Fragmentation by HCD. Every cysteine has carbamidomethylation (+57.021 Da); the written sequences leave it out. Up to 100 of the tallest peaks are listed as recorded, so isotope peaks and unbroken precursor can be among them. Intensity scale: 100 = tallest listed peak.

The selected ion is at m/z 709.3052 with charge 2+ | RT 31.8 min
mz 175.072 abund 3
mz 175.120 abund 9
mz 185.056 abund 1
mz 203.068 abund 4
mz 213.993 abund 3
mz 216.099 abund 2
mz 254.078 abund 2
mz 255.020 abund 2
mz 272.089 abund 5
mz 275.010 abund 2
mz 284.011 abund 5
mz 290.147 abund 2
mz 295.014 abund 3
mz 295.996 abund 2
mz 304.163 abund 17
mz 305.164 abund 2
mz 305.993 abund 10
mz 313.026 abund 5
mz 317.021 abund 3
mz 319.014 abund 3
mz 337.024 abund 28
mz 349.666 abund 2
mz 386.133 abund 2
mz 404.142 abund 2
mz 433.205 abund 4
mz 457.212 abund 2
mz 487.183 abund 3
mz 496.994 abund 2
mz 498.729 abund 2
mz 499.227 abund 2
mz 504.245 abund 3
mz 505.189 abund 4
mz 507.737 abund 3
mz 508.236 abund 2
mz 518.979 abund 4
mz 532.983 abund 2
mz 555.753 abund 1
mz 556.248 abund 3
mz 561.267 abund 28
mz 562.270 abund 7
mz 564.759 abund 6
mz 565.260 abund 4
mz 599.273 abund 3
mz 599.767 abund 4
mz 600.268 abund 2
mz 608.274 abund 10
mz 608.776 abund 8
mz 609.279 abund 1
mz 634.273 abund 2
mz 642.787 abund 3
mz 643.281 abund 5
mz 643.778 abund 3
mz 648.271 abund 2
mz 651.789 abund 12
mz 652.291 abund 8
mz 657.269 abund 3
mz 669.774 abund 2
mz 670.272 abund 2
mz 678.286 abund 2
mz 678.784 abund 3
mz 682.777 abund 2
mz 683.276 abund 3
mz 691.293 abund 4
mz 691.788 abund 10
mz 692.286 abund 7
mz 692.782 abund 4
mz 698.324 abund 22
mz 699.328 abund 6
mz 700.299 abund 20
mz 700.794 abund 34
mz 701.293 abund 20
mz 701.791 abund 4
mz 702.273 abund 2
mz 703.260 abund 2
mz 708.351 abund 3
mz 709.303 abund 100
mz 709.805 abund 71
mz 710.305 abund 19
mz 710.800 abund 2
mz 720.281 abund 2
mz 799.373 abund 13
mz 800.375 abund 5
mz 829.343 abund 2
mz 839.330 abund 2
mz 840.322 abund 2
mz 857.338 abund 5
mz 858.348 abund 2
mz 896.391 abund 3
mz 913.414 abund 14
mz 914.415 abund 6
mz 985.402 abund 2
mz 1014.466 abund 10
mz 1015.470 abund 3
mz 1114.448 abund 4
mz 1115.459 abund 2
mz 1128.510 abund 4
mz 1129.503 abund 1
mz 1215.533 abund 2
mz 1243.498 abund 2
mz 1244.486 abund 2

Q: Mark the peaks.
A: 709.303 = precursor++, 709.805 = precursor++ isotope, 700.794 = precursor-NH3++, 561.267 = y5, 698.324 = y6, 701.293 = precursor-NH3++ isotope, 700.299 = precursor-H2O++, 710.305 = precursor++ 2nd isotope, 304.163 = y2, 913.414 = y8, 799.373 = y7, 651.789 = y12++, 608.274 = y11++, 1014.466 = y9, 175.120 = y1, 608.776 = y11++ isotope, 652.291 = y12++ isotope, 692.286 = a7, 562.270 = y5 isotope, 914.415 = y8 isotope, 699.328 = y6 isotope, 564.759 = y10++, 800.375 = y7 isotope, 643.281 = y12-NH3++, 857.338 = b8, 272.089 = b3-H2O, 1114.448 = b11, 599.767 = y11-NH3++, 701.791 = precursor-NH3++ 2nd isotope, 505.189 = b5, 1128.510 = y10, 433.205 = y3, 203.068 = b2, 565.260 = y10++ isotope, 556.248 = y10-NH3++, 507.737 = y9++, 487.183 = b5-H2O, 642.787 = y12-H2O++, 504.245 = y4, 1015.470 = y9 isotope, 599.273 = y11-H2O++, 643.778 = y12-NH3++ isotope, 175.072 = a2, 896.391 = y8-NH3, 1115.459 = b11 isotope, 720.281 = b7, 216.099 = NT internal, 600.268 = y11-NH3++ isotope, 386.133 = b4-H2O, 305.164 = y2 isotope, 1243.498 = b12, 829.343 = a8, 840.322 = b8-NH3, 508.236 = y9++ isotope, 985.402 = b10, 703.260 = b7-NH3, 349.666 = y6++, 404.142 = b4, 498.729 = y9-H2O++, 457.212 = y8++, 702.273 = b7-H2O, 1215.533 = y11, 839.330 = b8-H2O, 710.800 = precursor++ 3rd isotope, 858.348 = b8 isotope, 499.227 = y9-H2O++ isotope, 609.279 = y11++ 2nd isotope, 555.753 = y10-H2O++, 185.056 = b2-H2O

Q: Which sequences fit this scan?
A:
1. DSSNTNTHGAEER, 99%

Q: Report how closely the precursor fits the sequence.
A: From the calculated m/z, 709.3006, an error of +6.5 ppm follows.

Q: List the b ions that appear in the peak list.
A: b2, b4, b5, b7, b8, b10, b11 and b12.

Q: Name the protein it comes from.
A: Probable methyltransferase-like protein 25 (METTL25, Q8N6Q8), residues 204 to 216.

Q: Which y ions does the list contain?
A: y1, y2, y3, y4, y5, y6, y7, y8, y9, y10, y11 and y12.